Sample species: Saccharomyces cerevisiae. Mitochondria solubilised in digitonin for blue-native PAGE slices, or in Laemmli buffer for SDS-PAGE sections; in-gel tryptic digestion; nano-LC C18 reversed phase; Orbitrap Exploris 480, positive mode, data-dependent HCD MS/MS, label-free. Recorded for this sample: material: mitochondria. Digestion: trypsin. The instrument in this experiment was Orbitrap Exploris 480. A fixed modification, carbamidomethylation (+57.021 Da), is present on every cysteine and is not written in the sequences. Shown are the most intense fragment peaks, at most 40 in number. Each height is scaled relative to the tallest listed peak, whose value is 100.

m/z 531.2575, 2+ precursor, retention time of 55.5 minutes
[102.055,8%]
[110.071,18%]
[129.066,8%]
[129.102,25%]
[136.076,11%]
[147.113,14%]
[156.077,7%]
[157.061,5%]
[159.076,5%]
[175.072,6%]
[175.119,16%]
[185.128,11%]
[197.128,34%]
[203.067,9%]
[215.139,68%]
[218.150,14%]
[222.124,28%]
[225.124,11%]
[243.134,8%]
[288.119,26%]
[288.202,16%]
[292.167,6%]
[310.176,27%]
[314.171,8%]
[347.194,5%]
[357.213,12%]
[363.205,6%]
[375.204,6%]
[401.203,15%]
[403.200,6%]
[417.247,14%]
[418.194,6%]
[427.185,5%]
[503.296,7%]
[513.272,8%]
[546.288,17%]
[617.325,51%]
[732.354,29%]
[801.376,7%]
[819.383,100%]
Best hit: EISDAQ(deam)EIR
How sure: 99%
PTMs: deamidation on Q6
Theoretical neutral mass: 1060.5037 Da
Intensity explained: 54%
Bond coverage: 7 of 8
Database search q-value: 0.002
Source protein: External NADH-ubiquinone oxidoreductase 1, mitochondrial (NDE1, P40215)
Neutral mass: 1060.500 Da
Interpreted peaks: 175.119 -> y1 +R, 288.202 -> y2 +I, 417.247 -> y3 +E, 546.288 -> y4 +Q(deam), 617.325 -> y5 +A, 732.354 -> y6 +D, 819.383 -> y7 +S, 243.134 -> b2 +EI, 801.376 -> y7-H2O, 225.124 -> b2-H2O, 427.185 -> b4-H2O, 102.055 -> a1, 215.139 -> a2, 175.072 -> internal SD-CO, 203.067 -> internal SD